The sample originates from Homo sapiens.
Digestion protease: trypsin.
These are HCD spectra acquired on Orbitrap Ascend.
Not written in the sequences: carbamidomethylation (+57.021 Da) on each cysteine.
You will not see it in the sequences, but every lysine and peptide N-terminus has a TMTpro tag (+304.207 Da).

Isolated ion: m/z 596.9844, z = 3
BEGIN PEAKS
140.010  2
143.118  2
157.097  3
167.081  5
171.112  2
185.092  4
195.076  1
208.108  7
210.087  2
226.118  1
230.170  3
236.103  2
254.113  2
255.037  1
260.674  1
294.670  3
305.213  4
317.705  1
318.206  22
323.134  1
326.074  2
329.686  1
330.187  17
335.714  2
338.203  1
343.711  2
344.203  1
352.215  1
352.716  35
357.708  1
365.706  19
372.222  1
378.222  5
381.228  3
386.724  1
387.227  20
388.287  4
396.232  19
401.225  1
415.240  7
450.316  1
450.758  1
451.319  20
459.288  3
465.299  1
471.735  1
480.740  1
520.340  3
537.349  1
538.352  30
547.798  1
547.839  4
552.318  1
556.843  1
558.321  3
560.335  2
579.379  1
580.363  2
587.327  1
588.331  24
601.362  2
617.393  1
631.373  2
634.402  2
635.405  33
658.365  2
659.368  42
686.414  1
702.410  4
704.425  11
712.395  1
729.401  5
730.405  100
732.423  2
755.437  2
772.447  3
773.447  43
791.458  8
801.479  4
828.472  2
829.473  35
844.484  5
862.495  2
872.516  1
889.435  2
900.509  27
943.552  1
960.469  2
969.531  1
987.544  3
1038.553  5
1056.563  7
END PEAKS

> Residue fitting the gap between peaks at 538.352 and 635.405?
The gap equals 97.053 and corresponds to proline (P), which has a residue mass of 97.053.

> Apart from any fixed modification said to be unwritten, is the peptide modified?
Yes, the peptide bears phosphorylation on S9.

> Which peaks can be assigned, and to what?
730.41 = b5 | 659.37 = b4 | 352.72 = y4-H3PO4++ | 829.47 = b6 | 635.41 = y3 | 538.35 = y2 | 900.51 = b7 | 588.33 = b3 | 318.21 = y3++ | 451.32 = y1 | 396.23 = y5-H3PO4++ | 704.43 = y4-H3PO4 | 791.46 = y5-H3PO4 | 1056.56 = b9-H3PO4 | 167.08 = int PS-H2O | 801.48 = a6 | 702.41 = a5 | 185.09 = int PS | 305.21 = cleaved tag | 520.34 = y2-H2O | 987.54 = b8 | 459.29 = b2 | 157.10 = int PS-CO | 143.12 = int AV-CO | 171.11 = int AV | 631.37 = a4 | 889.44 = y5 | 862.50 = y6-H3PO4 | 960.47 = y6 | 560.34 = a3 | 326.07 = int ASS(ph) | 617.39 = y3-H2O | 712.40 = b5-H2O | 260.67 = y2-H2O++ | 471.74 = y6-H2O++ | 969.53 = b8-H2O | 255.04 = int SS(ph) | 872.52 = a7 | 552.32 = y9-H3PO4++ | 480.74 = y6++

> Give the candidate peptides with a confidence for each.
1. PGEAAVASS(ph)PSK, probability 0.99

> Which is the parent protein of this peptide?
Myristoylated alanine-rich C-kinase substrate (MARCKS, P29966), residues 19 to 30.

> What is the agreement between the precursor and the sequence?
Theoretical m/z 596.9845; mass error -0.1 ppm.